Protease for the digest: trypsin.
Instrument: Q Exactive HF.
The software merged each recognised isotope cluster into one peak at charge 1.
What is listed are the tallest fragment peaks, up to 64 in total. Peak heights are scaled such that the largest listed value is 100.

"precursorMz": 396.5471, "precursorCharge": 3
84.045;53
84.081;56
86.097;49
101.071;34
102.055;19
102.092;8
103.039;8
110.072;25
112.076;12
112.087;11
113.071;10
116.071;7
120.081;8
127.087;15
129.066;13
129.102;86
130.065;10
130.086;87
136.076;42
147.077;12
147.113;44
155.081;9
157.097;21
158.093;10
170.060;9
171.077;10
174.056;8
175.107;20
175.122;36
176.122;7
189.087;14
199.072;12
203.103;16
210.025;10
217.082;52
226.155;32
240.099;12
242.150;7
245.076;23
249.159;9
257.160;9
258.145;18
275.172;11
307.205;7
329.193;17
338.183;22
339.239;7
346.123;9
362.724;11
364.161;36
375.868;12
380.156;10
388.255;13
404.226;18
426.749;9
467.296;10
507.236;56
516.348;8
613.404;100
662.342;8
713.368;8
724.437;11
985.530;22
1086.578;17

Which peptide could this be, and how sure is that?
1. TTDEQPKIQK | 99%

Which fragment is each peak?
84.05 imm. E-H2O; 84.08 imm. K-NH3; 86.10 imm. L/I; 101.07 imm. Q; 102.06 imm. E; 129.10 y1-H2O+; 130.09 y1-NH3+; 147.11 y1+; 175.11 a2+; 203.10 b2+; 257.16 y2-H2O+; 258.15 y2-NH3+; 275.17 y2+; 307.21 y5++; 339.24 int(PKI); 346.12 int(TDE); 362.72 y6-NH3++; 388.26 y3+; 426.75 y7-H2O++; 467.30 int(QPKI); 516.35 y4+; 613.40 y5+; 724.44 y6-NH3+; 985.53 y8+; 1086.58 y9+

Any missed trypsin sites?
Count: 1. Location: after K7.